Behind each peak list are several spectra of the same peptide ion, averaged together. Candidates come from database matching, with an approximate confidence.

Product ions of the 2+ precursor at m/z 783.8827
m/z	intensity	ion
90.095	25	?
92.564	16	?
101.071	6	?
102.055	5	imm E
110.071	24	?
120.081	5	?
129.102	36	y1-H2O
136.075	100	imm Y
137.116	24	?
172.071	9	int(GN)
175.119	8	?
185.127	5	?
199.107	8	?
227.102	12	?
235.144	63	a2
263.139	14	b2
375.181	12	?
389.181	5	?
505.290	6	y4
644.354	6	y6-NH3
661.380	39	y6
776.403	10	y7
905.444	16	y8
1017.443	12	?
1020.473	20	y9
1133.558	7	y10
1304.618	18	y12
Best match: YVGNIDEDGVCRVK
Assignment confidence: 99%
Not ruled out: none in contention
PTMs: none
Calculated mass: 1565.7508 Da
Cleavages seen: 7 of 13
Organism: Escherichia coli

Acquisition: The sample derives from Escherichia coli. The experiment used HCD for fragmentation.